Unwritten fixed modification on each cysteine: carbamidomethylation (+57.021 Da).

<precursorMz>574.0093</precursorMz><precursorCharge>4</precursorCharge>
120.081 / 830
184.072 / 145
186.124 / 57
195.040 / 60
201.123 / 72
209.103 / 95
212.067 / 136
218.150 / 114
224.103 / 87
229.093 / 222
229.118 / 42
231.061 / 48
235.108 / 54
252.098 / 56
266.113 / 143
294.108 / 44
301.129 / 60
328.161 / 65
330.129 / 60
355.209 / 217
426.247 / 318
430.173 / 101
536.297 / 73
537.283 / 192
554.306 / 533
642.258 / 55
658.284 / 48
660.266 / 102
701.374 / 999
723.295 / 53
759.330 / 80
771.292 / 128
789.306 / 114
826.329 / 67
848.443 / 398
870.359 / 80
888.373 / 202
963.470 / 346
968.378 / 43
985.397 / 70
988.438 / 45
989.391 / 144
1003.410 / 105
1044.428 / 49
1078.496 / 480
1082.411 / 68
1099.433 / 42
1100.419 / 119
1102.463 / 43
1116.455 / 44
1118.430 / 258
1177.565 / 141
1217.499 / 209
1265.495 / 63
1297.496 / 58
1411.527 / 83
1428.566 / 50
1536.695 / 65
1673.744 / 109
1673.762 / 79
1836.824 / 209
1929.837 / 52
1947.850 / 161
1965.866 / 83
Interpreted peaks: 218.150 is y(2), 355.209 is y(3), 426.247 is y(4), 554.306 is y(5), 701.374 is y(6), 848.443 is y(7), 963.470 is y(8), 1078.496 is y(9), 1177.565 is y(10), 1536.695 is y(13), 1673.762 is y(14), 1836.824 is y(15), 1965.866 is y(16), 229.093 is b(2), 328.161 is b(3), 1116.455 is b(9), 723.295 is b(12)²⁺, 870.359 is b(14)²⁺, 201.123 is y(2)-NH3, 537.283 is y(5)-NH3, 1947.850 is y(16)-H2O, 212.067 is b(2)-NH3, 1099.433 is b(9)-NH3, 1428.566 is b(12)-NH3, 209.103 is internal-AH, 229.118 is internal-VE, 231.061 is internal-DD, 301.129 is internal-YH, 330.129 is internal-VDD, 430.173 is internal-EYH, 120.081 is imm(F)
Suggested sequence: NNVEYHETEVDDFFQAHAK
Match confidence: secure
Other possibilities: nothing close
Elemental formula: C101H141N27O35; Precursor error: -0.1 ppm; Precursor neutral mass: 2292.008 Da

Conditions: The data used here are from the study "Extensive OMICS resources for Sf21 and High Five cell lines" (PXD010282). Species listed for the study: Spodoptera frugiperda and Trichoplusia ni. Experimental condition: strain: High Five; material: cells; extract: tryptic peptides, high pH reversed-phase prefractionated; method: MaxQuant Andromeda peak list, HCD FTMS. The protein sample was treated with trypsin for digestion. Peaks come from MaxQuant's processed lists, in which most multiply charged fragments are given as 1+.